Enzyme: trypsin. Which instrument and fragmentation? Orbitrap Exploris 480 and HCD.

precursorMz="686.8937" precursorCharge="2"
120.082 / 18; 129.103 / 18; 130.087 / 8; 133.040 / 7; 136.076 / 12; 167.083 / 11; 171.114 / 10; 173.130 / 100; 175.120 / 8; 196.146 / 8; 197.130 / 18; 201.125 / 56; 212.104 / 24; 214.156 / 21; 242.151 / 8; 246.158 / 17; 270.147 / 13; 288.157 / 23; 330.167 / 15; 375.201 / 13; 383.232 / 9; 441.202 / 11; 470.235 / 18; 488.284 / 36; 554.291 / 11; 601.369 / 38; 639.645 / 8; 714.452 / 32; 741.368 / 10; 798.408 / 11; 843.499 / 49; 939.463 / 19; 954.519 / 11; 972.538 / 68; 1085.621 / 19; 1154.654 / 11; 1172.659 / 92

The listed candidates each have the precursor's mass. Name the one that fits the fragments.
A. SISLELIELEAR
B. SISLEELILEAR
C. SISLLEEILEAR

Best fit: B

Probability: 99%
Peak labels: 173.13 a2; 175.12 y1; 201.13 b2; 246.16 y2; 270.15 b3-18; 288.16 b3; 330.17 internal-SLE; 375.20 y3; 383.23 b4-18; 488.28 y4; 601.37 y5; 714.45 y6; 843.50 y7; 954.52 y8-18; 972.54 y8; 1085.62 y9; 1154.65 y10-18; 1172.66 y10